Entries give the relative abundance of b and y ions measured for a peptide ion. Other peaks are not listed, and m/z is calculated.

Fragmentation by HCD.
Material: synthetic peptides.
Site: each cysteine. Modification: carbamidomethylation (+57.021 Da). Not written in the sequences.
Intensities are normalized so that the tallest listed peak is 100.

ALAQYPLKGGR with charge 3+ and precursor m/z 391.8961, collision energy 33
175.119	3	y1
185.128	16	b2
209.132	1	y4^2+
232.140	1	y2
256.166	1	b3
265.674	1	y5^2+
289.162	15	y3
314.200	31	y6^2+
395.732	18	y7^2+
417.257	16	y4
459.761	2	y8^2+
495.280	12	y9^2+
530.341	14	y5
551.822	1	y10^2+
627.394	100	y6
790.457	33	y7
918.516	2	y8
989.553	1	y9

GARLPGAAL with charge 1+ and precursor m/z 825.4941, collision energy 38
129.066	20	b2
285.167	100	b3
398.251	19	b4
428.250	59	y5

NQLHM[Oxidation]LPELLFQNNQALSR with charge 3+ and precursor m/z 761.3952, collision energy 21
175.119	9	y1
243.109	4	b2
262.151	39	y2
356.193	1	b3
375.235	18	y3
401.712	3	y7^2+
425.716	1	b7^2+
446.272	22	y4
465.741	20	y8^2+
490.237	23	b8^2+
493.252	1	b4
539.275	49	y9^2+
546.779	100	b9^2+
574.331	13	y5
595.817	16	y10^2+
603.321	83	b10^2+
640.287	2	b5
652.359	5	y11^2+
676.855	36	b11^2+
688.374	23	y6
740.884	18	b12^2+
753.371	25	b6
765.407	9	y13^2+
797.906	11	b13^2+
802.417	64	y7
854.927	7	b14^2+
918.957	10	b15^2+
930.475	60	y8
954.475	13	b16^2+
979.467	16	b8
1011.017	10	b17^2+
1020.538	2	y17^2+
1054.533	4	b18^2+
1077.544	49	y9
1092.551	31	b9
1190.628	9	y10
1205.635	36	b10
1303.712	1	y11
1352.703	9	b11
1480.762	2	b12
1594.805	1	b13

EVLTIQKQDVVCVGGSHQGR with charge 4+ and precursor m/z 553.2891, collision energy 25
175.119	6	y1
229.118	37	b2
349.670	15	y7^2+
352.838	12	y10^3+
385.861	8	y11^3+
399.204	27	y8^2+
479.220	62	y9^2+
509.588	15	y14^3+
528.754	77	y10^2+
552.274	51	y15^3+
578.288	22	y11^2+
584.290	10	y5
589.969	67	y16^3+
623.651	100	y17^3+
635.802	21	y12^2+
641.311	8	y6
661.346	68	y18^3+
694.369	9	y19^3+
698.333	41	y7
763.878	18	y14^2+
797.401	18	y8

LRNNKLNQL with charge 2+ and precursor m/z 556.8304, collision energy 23
132.102	3	y1
260.160	33	y2
270.192	14	b2
374.203	39	y3
427.254	26	b7^2+
487.287	18	y4
491.283	100	b8^2+
498.278	16	b4
500.288	100	y8^2+
615.382	5	y5
626.373	41	b5
739.457	61	b6
843.468	11	y7
853.500	51	b7

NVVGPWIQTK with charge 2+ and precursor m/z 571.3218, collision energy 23
147.113	2	y1
214.119	54	b2
248.160	2	y2
313.187	22	b3
370.208	5	b4
376.219	4	y3
386.721	7	y6^2+
415.232	3	y7^2+
464.766	14	y8^2+
489.303	2	y4
514.300	2	y9^2+
675.382	1	y5
766.425	1	b7
772.435	23	y6
829.457	75	y7
928.525	100	y8

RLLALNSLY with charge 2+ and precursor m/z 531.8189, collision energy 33
182.081	100	y1
270.192	2	b2
284.202	2	b5^2+
295.165	31	y2
341.224	1	b6^2+
382.197	1	y3
383.277	10	b3
384.740	5	b7^2+
454.314	34	b4
567.398	48	b5
681.441	11	b6
768.473	24	b7
881.557	8	b8

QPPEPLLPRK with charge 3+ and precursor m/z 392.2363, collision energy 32
147.113	8	y1
200.637	7	y3^2+
226.119	1	b2
257.179	2	y4^2+
303.214	3	y2
313.721	1	y5^2+
323.171	1	b3
362.247	47	y6^2+
400.267	100	y3
426.769	1	y7^2+
452.214	2	b4
475.295	5	y8^2+
513.351	53	y4
523.821	2	y9^2+
626.435	24	y5
662.351	1	b6
723.488	66	y6
852.530	4	y7
949.583	1	y8

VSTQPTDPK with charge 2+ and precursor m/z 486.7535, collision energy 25
147.113	4	y1
187.108	21	b2
244.166	98	y2
393.703	24	y7^2+
416.214	16	b4
460.240	6	y4
557.293	100	y5
685.352	16	y6
729.341	37	b7
786.399	40	y7
873.431	35	y8

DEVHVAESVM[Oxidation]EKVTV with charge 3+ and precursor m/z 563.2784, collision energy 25
110.071	9	imm. H
118.086	73	y1
219.134	43	y2
245.077	17	b2
361.691	28	y6^2+
411.225	15	y7^2+
434.196	12	b8^2+
446.297	6	y4
481.204	7	b4
483.730	8	b9^2+
575.340	33	y5
580.273	16	b5
651.310	11	b6
685.816	12	b12^2+
722.375	100	y6
722.379	100	y13^2+
735.351	65	b13^2+
780.352	27	b7
785.875	62	b14^2+
821.444	6	y7
867.384	47	b8
966.453	6	b9

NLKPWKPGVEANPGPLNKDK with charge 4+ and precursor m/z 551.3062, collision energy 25
147.113	35	y1
228.134	19	b2
357.711	33	y6^2+
434.748	55	y8^2+
445.579	13	b12^3+
479.256	66	y14^3+
491.769	28	y9^2+
616.332	88	y17^3+
659.030	58	y18^3+
667.864	100	b12^2+
686.037	19	b19^3+
714.414	65	y6
718.381	43	y14^2+
744.902	26	b14^2+

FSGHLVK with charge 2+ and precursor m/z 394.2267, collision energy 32
147.113	59	y1
246.181	11	y2
359.265	15	y3
429.188	15	b4
496.324	15	y4
542.272	21	b5
553.346	33	y5
640.378	100	y6